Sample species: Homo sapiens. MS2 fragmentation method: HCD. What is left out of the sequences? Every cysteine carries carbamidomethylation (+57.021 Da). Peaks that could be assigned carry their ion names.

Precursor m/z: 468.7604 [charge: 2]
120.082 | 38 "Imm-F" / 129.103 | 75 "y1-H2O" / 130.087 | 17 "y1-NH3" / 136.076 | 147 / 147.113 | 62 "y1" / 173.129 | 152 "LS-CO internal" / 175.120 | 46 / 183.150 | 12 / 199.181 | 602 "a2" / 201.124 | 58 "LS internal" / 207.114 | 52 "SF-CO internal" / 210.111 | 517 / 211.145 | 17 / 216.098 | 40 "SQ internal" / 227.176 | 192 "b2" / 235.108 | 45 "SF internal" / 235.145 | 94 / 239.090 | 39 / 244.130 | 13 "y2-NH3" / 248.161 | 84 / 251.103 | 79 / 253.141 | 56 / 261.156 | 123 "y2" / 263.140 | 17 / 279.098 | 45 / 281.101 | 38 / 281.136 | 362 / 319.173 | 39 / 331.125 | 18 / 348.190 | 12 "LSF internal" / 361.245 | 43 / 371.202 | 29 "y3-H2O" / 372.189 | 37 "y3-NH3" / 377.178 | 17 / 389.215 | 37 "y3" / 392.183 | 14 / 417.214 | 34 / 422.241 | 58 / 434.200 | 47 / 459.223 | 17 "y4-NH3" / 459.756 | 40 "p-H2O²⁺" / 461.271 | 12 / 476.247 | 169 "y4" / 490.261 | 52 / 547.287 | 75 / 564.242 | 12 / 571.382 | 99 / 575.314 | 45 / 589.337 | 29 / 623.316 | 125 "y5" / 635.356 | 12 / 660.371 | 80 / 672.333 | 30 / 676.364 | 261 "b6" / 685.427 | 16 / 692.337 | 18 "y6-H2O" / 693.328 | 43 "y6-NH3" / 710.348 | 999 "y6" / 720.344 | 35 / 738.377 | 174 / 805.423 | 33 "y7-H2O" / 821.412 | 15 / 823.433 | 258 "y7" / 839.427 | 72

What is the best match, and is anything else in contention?
  ILSFSQNK (0.99)

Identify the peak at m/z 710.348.
m/z 710.348: y6, the last 6 residues (SFSQNK), charge 1+.